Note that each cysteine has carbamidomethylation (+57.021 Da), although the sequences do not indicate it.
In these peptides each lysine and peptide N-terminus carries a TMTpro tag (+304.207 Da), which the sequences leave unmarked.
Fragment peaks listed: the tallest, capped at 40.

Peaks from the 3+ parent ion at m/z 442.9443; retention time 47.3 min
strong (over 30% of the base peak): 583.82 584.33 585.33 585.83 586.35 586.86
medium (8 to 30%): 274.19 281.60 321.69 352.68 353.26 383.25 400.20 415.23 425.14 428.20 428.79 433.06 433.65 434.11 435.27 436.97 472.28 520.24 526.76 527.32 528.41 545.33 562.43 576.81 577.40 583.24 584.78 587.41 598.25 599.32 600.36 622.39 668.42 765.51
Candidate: TRPPVLSPR - secure
Elemental formula: C53[13C]7H104N16[15N]2O15
Calculated monoisotopic mass: 1325.8104 Da
Precursor error: +0.5 ppm
Bonds covered: 5 of 8
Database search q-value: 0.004
Protein: ATP-dependent zinc metalloprotease FtsH (ftsH, A0A291QCN8)
Position in protein: 621-629
Species: Streptomyces formicae
Neutral mass: 1325.811 Da
Termini: one end was not made by the enzyme
Marked peaks: 383.25: y7++; 472.28: y4; 528.41: b7++; 545.33: b2-NH3; 562.43: b2; 576.81: b8++; 668.42: y6; 765.51: y7

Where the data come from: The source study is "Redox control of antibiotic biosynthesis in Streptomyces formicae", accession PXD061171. Source organism: Streptomyces formicae. Experimental condition: material: whole-cell biomass; medium: SFM agar; time: 5 days growth. Proteins were cut into peptides with trypsin. Setup: Orbitrap Eclipse, CID. Fragment masses are of low resolution, good to about 0.5 m/z.